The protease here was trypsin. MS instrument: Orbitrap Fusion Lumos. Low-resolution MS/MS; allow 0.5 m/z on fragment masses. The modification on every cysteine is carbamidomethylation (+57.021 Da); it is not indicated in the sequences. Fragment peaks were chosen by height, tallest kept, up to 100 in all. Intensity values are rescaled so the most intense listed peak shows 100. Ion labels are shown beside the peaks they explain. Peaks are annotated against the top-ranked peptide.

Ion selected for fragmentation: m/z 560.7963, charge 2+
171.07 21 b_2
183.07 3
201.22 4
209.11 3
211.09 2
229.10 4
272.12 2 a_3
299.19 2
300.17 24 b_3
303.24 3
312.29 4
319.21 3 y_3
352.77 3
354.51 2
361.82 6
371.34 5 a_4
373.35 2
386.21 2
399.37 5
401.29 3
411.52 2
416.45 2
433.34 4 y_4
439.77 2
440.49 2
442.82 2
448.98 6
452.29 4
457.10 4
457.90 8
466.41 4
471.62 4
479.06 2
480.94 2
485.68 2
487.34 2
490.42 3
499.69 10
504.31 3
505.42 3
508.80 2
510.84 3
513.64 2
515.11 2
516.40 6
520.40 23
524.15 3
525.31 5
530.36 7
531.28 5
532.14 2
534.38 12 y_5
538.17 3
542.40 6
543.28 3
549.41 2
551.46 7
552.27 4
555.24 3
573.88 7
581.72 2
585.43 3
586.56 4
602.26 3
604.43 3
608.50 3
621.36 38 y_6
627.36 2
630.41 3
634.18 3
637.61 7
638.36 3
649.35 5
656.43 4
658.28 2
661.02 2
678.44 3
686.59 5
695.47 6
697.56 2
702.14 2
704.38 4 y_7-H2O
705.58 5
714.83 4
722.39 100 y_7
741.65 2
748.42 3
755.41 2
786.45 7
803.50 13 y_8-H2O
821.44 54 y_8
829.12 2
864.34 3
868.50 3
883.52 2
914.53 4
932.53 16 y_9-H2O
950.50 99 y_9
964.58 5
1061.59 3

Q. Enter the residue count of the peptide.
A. The peptide is 11 residues long.

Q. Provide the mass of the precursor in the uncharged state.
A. 1119.578 Da, from (m/z − 1.00728) × 2.

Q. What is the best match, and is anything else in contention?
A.
1. AVEVTSTNTAK [0.99]

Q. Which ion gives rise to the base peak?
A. m/z: 722.39 | Ion: y_7 | Description: the last 7 residues (TSTNTAK), charge 1+

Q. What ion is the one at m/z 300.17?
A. The peak at m/z 300.17 comes from b_3, that is, the first 3 residues (AVE), charge 1+.